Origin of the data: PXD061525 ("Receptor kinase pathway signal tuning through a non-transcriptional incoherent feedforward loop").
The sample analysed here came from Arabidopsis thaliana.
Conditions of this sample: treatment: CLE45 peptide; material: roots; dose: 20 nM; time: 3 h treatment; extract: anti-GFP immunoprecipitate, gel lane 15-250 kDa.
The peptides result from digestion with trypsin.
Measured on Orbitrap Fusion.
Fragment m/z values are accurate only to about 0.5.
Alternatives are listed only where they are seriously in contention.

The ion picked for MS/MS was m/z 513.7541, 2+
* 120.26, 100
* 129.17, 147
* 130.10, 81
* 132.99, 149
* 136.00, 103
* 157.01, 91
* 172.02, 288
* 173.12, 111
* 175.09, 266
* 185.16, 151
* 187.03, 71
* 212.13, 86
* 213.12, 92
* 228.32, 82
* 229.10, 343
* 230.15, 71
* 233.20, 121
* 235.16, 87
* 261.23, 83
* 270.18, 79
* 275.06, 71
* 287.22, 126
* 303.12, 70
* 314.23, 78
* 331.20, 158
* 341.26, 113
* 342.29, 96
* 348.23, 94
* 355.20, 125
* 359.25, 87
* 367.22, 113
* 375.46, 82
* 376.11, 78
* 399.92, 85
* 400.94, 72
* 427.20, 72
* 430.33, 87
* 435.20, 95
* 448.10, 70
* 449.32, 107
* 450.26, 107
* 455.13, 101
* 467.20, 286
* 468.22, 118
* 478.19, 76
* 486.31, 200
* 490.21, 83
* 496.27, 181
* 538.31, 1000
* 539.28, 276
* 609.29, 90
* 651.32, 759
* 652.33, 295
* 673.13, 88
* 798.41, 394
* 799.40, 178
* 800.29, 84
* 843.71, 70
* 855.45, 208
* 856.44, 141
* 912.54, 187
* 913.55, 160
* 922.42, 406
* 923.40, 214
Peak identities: 175.09 y(1)+ +R, 467.20 y(3)+ +YE, 538.31 y(4)+ +A, 651.32 y(5)+ +I, 798.41 y(6)+ +F, 399.92 y(6)++, 855.45 y(7)+ +G, 912.54 y(8)+ +G, 172.02 b(2)+ +NG, 229.10 b(3)+ +G, 376.11 b(4)+ +F, 212.13 b(3)-NH3+, 136.00 immonium Y, 468.22 y(3)+ isotope, 539.28 y(4)+ isotope, 652.33 y(5)+ isotope, 799.40 y(6)+ isotope, 856.44 y(7)+ isotope
ID: NGGFIAYER (near certain, 99%)
Modified residues: none
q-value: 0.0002
Measured neutral mass: 1025.494 Da